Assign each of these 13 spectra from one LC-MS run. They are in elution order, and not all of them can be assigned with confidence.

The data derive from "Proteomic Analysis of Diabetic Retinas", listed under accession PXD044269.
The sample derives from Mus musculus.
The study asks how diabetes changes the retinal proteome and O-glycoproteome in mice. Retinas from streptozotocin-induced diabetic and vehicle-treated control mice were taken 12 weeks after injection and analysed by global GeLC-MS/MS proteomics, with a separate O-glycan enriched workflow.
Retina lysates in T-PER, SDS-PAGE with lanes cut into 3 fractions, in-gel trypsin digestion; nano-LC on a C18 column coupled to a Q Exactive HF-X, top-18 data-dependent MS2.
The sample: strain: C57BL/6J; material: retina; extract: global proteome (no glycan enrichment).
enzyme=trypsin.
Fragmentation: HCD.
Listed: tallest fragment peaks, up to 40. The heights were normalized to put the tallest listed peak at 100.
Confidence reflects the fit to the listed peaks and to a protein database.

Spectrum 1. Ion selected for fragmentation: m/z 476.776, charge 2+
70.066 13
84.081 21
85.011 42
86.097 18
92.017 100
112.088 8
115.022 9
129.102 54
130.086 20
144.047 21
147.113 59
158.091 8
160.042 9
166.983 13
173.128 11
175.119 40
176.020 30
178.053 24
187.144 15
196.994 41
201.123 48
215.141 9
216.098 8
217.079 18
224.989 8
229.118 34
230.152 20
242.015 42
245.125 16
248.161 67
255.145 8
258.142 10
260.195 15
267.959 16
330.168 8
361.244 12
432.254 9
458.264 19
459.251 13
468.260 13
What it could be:
  RKNPANPR, probability 60%
Fragment annotation:
70.066 imm. P
84.081 imm. K-NH3
112.088 imm. R-NH3
158.091 y1-NH3
175.119 y1
255.145 y2-NH3
468.260 parent-NH3 2+

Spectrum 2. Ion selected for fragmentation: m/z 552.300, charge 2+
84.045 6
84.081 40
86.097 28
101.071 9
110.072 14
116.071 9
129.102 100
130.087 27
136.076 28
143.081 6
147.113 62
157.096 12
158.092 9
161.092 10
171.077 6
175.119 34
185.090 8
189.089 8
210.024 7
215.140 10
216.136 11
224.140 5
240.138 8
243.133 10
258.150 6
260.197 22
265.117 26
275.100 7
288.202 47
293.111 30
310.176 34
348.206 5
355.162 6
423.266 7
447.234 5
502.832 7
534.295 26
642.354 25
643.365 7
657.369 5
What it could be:
  SPSKVEVTEK, probability 60%
Fragment annotation:
84.045 imm. E-H2O
84.081 imm. K-NH3
129.102 y1-H2O
130.087 y1-NH3
147.113 y1
157.096 a2
185.090 b2

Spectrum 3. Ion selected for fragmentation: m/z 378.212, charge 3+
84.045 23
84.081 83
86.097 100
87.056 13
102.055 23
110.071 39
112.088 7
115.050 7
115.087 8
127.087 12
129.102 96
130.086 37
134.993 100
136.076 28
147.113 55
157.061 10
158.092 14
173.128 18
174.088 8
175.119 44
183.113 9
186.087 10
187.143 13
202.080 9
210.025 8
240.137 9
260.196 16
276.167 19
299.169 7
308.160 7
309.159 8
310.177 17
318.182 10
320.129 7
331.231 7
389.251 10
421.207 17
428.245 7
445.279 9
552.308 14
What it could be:
  LKETSENALK, probability 90%
Fragment annotation:
84.045 imm. E-H2O
84.081 imm. K-NH3
86.097 imm. L/I
87.056 imm. N
102.055 imm. E
129.102 y1-H2O
130.086 y1-NH3
147.113 y1
260.196 y2
299.169 int. NAL
331.231 y3
428.245 y4-NH3
445.279 y4

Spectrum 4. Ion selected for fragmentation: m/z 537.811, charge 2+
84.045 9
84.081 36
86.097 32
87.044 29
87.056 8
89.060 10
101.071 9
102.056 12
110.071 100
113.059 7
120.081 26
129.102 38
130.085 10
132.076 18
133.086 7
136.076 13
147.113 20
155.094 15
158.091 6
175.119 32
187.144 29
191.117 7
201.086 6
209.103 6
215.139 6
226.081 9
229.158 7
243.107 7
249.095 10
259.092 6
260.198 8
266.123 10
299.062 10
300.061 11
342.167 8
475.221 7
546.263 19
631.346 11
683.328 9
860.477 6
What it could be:
  TLTKDDIIR, probability 90%
Fragment annotation:
84.081 imm. K-NH3
86.097 imm. L/I
158.091 y1-NH3
175.119 y1
187.144 a2
215.139 b2
631.346 y5
860.477 y7

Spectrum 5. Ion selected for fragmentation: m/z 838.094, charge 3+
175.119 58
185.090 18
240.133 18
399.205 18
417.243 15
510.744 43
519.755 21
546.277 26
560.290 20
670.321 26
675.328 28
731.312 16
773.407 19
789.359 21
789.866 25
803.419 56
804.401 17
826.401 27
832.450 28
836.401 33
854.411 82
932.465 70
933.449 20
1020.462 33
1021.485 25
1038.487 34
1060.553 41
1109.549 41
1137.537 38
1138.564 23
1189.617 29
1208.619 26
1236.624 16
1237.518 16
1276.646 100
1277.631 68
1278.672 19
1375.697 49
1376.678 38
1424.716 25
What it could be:
  AGGGRPSSPSPSVVSEKEKEELER, probability 99%
Fragment annotation:
175.119 y1
185.090 int. PS
399.205 b5
417.243 y3
510.744 b12-H2O 2+
519.755 b12 2+
546.277 y4
670.321 b8
675.328 y5
803.419 y6
836.401 b10-H2O
854.411 b10
932.465 y7
933.449 b11-H2O
1020.462 b12-H2O
1038.487 b12
1060.553 y8
1137.537 b13
1189.617 y9
1236.624 b14
1276.646 y10
1375.697 y11

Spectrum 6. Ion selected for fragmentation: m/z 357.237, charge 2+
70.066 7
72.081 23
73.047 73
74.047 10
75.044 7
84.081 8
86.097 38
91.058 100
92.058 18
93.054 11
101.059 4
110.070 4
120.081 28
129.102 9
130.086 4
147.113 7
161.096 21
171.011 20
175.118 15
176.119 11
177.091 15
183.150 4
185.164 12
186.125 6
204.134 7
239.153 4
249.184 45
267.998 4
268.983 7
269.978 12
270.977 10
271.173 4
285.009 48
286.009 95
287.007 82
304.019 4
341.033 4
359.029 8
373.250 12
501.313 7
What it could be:
  VLGGLVR, probability 85%
Fragment annotation:
72.081 imm. V
86.097 imm. L/I
175.118 y1
185.164 a2
501.313 y5

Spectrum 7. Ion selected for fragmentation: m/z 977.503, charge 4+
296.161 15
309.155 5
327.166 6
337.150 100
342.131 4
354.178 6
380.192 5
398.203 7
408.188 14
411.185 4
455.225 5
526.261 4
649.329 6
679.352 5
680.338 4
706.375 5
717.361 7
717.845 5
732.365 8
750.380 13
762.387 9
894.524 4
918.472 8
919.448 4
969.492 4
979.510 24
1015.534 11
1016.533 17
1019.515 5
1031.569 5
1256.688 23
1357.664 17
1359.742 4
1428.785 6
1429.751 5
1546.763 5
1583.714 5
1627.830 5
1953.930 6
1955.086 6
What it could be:
  [Gln->pyro-Glu]-QPQAPPTPQQTPATQTQGLPTQAQATPQHQQQHLLK, probability 60%
Fragment annotation:
296.161 int. PPT
309.155 a3
327.166 int. TPQ
337.150 b3
354.178 int. PQQ
380.192 a4
398.203 int. QTPA
408.188 b4
455.225 int. TPQQ
526.261 int. PTQAQ
649.329 int. PPTPQQ
706.375 y12-NH3 2+
894.524 y7
1031.569 y8
1256.688 y10
1428.785 y12
1953.930 b19

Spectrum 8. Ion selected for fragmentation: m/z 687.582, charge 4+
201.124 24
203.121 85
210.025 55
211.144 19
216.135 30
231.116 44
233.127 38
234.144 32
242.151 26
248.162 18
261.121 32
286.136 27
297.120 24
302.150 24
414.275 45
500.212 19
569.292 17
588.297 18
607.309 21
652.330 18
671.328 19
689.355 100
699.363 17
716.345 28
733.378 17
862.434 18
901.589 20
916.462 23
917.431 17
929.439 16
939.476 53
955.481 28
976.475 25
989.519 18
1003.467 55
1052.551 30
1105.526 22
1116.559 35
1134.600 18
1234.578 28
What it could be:
  VMALGDLSKPSEDAVEENEQQDSKK, probability 90%
Fragment annotation:
203.121 a2
231.116 b2
242.151 int. ALG
302.150 b3
500.212 int. NEQQ
588.297 y5-NH3
716.345 y6-NH3
733.378 y6
862.434 y7
976.475 y8
1105.526 y9
1234.578 y10

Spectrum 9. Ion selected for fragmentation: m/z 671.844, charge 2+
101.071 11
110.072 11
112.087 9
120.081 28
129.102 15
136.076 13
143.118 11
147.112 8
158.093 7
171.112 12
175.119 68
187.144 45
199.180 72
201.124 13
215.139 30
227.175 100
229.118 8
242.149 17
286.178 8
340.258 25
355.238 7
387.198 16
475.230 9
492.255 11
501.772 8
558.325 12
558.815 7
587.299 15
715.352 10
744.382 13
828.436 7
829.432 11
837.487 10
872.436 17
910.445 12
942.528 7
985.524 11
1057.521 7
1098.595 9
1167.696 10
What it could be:
  TLAFSSIMPGYR, probability 90%
Fragment annotation:
112.087 imm. R-NH3
120.081 imm. F
136.076 imm. Y
158.093 y1-NH3
175.119 y1
187.144 a2
215.139 b2
286.178 b3
475.230 y4-NH3
492.255 y4
910.445 y8
1057.521 y9

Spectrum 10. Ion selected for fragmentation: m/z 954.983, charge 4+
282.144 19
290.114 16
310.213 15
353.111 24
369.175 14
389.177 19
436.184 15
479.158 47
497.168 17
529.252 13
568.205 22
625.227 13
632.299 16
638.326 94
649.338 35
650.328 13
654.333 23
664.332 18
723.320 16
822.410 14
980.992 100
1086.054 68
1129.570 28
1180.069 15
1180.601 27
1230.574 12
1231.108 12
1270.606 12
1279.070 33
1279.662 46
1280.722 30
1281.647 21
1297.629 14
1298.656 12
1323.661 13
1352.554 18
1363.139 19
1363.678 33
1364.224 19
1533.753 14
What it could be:
  [Acetyl]-M[Oxidation]YSGAGPVLASPAPTTSPIPGYAFKPPPRPDFGTTGR, probability 90%
Fragment annotation:
310.213 int. PVL
353.111 b2
389.177 int. PGYA
479.158 b4-H2O
497.168 b4
568.205 b5
625.227 b6
638.326 y6
649.338 y12 2+
654.333 y18 3+
980.992 y18 2+
1086.054 y20 2+
1129.570 y21 2+
1279.662 y12-H2O

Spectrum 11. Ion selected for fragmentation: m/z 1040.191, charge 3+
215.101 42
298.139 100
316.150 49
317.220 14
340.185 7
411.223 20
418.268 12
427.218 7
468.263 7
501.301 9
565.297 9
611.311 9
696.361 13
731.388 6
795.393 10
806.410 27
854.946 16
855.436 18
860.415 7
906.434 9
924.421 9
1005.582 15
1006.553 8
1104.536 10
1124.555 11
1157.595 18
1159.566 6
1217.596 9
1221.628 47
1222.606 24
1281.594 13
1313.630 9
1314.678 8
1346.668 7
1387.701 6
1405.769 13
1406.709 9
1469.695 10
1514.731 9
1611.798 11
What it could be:
  DVTLPLEAERPLVTDM[Oxidation]TPSLETEM[Oxidation]TLGK, probability 90%
Fragment annotation:
215.101 b2
298.139 b3-H2O
316.150 b3
317.220 y3
340.185 int. PLE
411.223 b4-H2O
418.268 y4
427.218 int. PSLE
501.301 y5-CH4SO
565.297 y5
611.311 y11 2+
795.393 y7
906.434 y8-H2O
924.421 y8
1124.555 y10
1221.628 b11
1469.695 y13

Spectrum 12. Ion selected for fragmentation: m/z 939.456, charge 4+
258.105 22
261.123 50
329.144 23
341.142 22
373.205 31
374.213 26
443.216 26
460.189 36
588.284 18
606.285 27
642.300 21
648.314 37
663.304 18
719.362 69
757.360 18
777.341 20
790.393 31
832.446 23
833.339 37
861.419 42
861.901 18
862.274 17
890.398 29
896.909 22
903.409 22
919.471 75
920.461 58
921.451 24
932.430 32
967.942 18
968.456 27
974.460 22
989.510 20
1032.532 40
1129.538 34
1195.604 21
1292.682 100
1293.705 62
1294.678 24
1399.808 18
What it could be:
  TSDSKEEIKEPESFNAAAQEAEAPYISIAC[Carbamidomethyl]DLIK, probability 60%
Fragment annotation:
329.144 int. AQE
719.362 y6
777.341 b7
832.446 y7
890.398 b8
896.909 b16 2+
919.471 y8
932.430 b17 2+
967.942 b18 2+
1129.538 b10-H2O
1292.682 y11

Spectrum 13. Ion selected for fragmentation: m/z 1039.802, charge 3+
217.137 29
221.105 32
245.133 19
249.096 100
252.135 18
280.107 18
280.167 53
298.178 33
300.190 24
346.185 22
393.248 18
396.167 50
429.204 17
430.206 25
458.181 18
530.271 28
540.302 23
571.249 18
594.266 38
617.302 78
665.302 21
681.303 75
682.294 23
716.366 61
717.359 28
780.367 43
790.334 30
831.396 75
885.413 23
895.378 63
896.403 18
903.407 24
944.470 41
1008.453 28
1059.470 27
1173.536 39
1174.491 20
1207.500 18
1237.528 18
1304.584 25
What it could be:
  LMSANASDLPLSIEC[Carbamidomethyl]FMNDIDVSGTM[Oxidation]NR, probability 90%
Fragment annotation:
217.137 a2
245.133 b2
280.167 int. PLS-H2O
298.178 int. PLS
530.271 y5-CH4SO
540.302 int. PLSIE
571.249 b6-NH3
594.266 y5
617.302 y6-CH4SO
681.303 y6
716.366 y7-CH4SO
780.367 y7
790.334 b8
831.396 y8-CH4SO
885.413 b9-H2O
895.378 y8
903.407 b9
1059.470 y18 2+
1237.528 y11
1304.584 y12-CH4SO